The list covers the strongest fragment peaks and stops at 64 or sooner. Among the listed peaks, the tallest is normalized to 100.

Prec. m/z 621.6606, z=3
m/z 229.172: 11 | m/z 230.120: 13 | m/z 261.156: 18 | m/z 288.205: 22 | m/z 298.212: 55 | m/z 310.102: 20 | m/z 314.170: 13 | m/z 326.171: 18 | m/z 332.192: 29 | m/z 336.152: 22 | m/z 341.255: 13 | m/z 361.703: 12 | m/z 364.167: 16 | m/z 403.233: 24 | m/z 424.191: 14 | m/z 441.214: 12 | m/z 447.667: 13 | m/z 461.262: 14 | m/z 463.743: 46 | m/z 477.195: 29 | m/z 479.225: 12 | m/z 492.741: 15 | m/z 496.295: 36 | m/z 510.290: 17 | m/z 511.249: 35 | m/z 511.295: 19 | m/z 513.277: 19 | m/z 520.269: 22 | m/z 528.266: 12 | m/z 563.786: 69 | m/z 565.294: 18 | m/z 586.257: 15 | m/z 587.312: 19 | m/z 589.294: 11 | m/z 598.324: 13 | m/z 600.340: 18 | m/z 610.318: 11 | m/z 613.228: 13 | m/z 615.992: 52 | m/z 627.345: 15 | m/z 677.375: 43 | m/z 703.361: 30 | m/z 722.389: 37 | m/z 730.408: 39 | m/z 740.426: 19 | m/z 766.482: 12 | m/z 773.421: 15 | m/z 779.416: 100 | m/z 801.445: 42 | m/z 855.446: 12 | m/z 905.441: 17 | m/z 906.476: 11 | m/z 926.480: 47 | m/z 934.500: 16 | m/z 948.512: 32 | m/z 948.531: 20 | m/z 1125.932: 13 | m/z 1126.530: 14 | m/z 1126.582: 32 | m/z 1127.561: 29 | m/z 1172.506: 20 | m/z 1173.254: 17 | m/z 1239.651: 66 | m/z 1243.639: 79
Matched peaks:
y4	496.295
y6 +PE	722.389
y6^2+	361.703
y7 +G	779.416
y8 +F	926.480
y8^2+	463.743
y9^2+ +E	528.266
y10 +A	1126.582
y10^2+	563.786
y11 +I	1239.651
b5	511.249
b3-17	310.102
p-17^3+	615.992
int. LAI	298.212
int. IAE	314.170
int. PDL	326.171
int. PDLAI	510.290
Assignment: NPDLAIIAEFGPEHLAR
How sure: moderate, 65%
Other candidates: NPDLAILAEFGPEHLAR (very weak, 30%)
Precursor neutral mass: 1861.960 Da

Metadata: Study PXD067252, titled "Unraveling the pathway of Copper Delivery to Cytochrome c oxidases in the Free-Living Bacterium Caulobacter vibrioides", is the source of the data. Sample origin: Caulobacter vibrioides NA1000. Experimental condition: strain: NA1000; material: whole cells. Cleavage enzyme: trypsin. The instrument was timsTOF Pro.